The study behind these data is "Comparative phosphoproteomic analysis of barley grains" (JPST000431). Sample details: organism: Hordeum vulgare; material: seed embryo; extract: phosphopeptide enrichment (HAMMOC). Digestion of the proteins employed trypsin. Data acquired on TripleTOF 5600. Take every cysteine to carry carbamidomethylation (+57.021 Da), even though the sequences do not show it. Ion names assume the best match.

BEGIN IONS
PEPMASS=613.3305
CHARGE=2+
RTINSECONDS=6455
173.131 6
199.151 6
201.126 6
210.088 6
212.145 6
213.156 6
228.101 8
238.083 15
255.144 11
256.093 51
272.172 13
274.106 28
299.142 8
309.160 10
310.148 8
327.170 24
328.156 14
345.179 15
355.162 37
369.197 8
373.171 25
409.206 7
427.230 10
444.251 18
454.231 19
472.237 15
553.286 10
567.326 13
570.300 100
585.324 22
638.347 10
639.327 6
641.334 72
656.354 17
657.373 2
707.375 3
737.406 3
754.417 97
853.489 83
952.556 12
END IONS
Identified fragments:
y2 +PR	272.17
y5 +PSN	570.30
y6 +A	641.33
y7 +L	754.42
y8 +V	853.49
y9 +V	952.56
b3 +N(deam)GT	274.11
b4 +V	373.17
b5 +V	472.24
b6 +L	585.32
b7 +A	656.35
y2-17	255.14
y7-17^2	369.20
b3-18	256.09
b4-18	355.16
b5-18	454.23
b7-18	638.35
b7-17	639.33
a4	345.18
Putative peptide: N(deam)GTVVLAPSNPR
Posterior probability: 98%
Mods: deamidation on N1
Formula: C52H88N16O18
Error: +0.2 ppm
Bonds covered: 6 of 11
Precursor neutral mass: 1224.646 Da
Order taken from the database: N1-T3, P8-N10, P11-R12